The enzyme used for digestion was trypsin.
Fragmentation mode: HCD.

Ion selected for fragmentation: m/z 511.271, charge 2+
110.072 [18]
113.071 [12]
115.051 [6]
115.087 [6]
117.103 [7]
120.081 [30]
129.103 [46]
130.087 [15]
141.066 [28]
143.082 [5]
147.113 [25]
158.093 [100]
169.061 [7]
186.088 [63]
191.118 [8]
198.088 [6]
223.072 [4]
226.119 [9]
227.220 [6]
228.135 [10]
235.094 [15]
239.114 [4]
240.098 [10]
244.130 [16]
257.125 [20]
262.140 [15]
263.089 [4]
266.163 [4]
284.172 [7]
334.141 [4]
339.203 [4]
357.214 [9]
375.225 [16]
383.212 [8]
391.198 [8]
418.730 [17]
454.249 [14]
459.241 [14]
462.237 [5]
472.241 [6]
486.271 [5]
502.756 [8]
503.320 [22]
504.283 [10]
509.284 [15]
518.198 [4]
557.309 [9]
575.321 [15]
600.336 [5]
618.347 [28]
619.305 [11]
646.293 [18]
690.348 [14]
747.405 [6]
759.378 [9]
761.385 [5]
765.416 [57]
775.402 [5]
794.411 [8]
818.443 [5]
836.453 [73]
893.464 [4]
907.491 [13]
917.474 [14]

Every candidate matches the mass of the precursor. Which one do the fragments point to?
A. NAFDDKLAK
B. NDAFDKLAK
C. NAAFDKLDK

C (NAAFDKLDK). The matched b and y ions number 6 for A, 3 for B and 13 for C.

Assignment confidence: firm, 99%
Explained peaks:
mz,ion
115.09,int. AA-CO
120.08,imm F
129.10,y1-H2O
130.09,y1-NH3
143.08,int. AA
147.11,y1
158.09,a2
169.06,b2-NH3
186.09,b2
239.11,b3-H2O
240.10,b3-NH3
244.13,y2-H2O
257.13,b3
262.14,y2
334.14,int. AFD
357.21,y3-H2O
375.23,y3
383.21,y6++
391.20,int. FDK
418.73,y7++
454.25,y8++
462.24,int. AFDK
472.24,int. DKLD
502.76,precursor-NH3++
503.32,y4
504.28,int. FDKL
600.34,y5-H2O
618.35,y5
747.41,y6-H2O
765.42,y6
818.44,y7-H2O
836.45,y7
907.49,y8